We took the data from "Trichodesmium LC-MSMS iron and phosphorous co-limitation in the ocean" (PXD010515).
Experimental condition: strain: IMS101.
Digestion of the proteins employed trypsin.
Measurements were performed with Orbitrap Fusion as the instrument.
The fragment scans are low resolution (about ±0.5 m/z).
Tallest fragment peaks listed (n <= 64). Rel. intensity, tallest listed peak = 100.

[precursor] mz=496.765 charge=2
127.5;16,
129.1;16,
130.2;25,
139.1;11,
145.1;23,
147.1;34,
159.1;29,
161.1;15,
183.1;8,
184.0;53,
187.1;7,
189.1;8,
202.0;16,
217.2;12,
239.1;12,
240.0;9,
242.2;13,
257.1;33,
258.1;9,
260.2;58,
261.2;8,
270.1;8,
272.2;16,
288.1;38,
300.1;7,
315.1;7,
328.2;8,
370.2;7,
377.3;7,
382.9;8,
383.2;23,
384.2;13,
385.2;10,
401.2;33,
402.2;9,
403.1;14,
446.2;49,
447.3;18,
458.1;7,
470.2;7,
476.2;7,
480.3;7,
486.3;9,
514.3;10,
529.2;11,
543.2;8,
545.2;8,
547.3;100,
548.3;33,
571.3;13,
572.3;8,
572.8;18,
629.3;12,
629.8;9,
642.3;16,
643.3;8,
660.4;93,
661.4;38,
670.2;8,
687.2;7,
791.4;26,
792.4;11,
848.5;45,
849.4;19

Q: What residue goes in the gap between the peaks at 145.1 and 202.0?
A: Difference 56.9, in line with glycine (G) (residue mass 57.0).

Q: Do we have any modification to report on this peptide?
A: No, there is none to report.

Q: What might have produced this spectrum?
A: GSGMLTWLK (confidence 99%)

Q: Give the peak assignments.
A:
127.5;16 [n/a],
129.1;16 [y1-H2O],
130.2;25 [n/a],
139.1;11 [n/a],
145.1;23 [b2],
147.1;34 [y1],
159.1;29 [W immonium],
161.1;15 [n/a],
183.1;8 [n/a],
184.0;53 [b3-H2O],
187.1;7 [n/a],
189.1;8 [n/a],
202.0;16 [b3],
217.2;12 [n/a],
239.1;12 [n/a],
240.0;9 [n/a],
242.2;13 [y2-H2O],
257.1;33 [n/a],
258.1;9 [n/a],
260.2;58 [y2],
261.2;8 [n/a],
270.1;8 [n/a],
272.2;16 [n/a],
288.1;38 [n/a],
300.1;7 [n/a],
315.1;7 [b4-H2O],
328.2;8 [n/a],
370.2;7 [n/a],
377.3;7 [n/a],
382.9;8 [n/a],
383.2;23 [n/a],
384.2;13 [n/a],
385.2;10 [n/a],
401.2;33 [n/a],
402.2;9 [n/a],
403.1;14 [n/a],
446.2;49 [y3],
447.3;18 [y3 M+1],
458.1;7 [n/a],
470.2;7 [n/a],
476.2;7 [n/a],
480.3;7 [n/a],
486.3;9 [n/a],
514.3;10 [n/a],
529.2;11 [b6-H2O],
543.2;8 [n/a],
545.2;8 [n/a],
547.3;100 [y4],
548.3;33 [y4 M+1],
571.3;13 [n/a],
572.3;8 [n/a],
572.8;18 [n/a],
629.3;12 [n/a],
629.8;9 [n/a],
642.3;16 [y5-H2O],
643.3;8 [n/a],
660.4;93 [y5],
661.4;38 [y5 M+1],
670.2;8 [n/a],
687.2;7 [n/a],
791.4;26 [y6],
792.4;11 [y6 M+1],
848.5;45 [y7],
849.4;19 [y7 M+1]

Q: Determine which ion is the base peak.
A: mz=547.3; ion=y4; description=the last 4 residues (TWLK), charge 1+

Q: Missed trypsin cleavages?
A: No site was missed.

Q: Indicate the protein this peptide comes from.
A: dTDP-6-deoxy-L-hexose 3-O-methyltransferase (Tery_3108, Q10ZT3), residues 73 to 81.

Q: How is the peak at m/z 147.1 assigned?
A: The peak at m/z 147.1 is y1: the last residue (K), charge 1+.